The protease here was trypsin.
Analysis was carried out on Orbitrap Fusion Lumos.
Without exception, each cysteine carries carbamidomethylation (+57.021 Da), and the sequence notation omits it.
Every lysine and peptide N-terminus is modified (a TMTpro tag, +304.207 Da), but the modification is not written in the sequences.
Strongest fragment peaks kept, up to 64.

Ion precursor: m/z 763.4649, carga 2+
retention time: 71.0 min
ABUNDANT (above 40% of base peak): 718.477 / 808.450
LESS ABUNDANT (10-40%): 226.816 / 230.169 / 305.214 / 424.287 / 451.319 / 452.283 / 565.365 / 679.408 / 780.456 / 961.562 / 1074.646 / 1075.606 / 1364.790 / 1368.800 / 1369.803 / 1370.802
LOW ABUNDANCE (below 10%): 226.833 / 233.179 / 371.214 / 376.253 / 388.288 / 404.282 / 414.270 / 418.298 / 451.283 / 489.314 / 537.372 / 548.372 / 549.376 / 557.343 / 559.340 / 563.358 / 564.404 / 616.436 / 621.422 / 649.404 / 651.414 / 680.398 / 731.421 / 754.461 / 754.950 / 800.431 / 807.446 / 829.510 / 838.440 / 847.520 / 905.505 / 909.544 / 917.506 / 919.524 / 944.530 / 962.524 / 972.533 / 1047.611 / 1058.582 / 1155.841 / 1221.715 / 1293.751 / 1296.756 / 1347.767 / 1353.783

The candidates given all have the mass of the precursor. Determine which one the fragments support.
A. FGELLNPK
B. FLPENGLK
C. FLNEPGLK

C
How many b and y ions match? 5 for A, 10 for B and 14 for C.

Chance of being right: 99%
Peak labels: 451.319 y1, 564.404 y2, 621.422 y3, 718.477 y4, 847.520 y5, 961.562 y6, 1074.646 y7, 452.283 b1, 565.365 b2, 679.408 b3, 808.450 b4, 905.505 b5, 962.524 b6, 1075.606 b7, 829.510 y5-H2O, 1058.582 b7-NH3, 424.287 a1, 537.372 a2, 651.414 a3, 780.456 a4, 1047.611 a7, 754.461 parent-H2O²⁺, 754.950 parent-NH3²⁺, 305.214 intact tag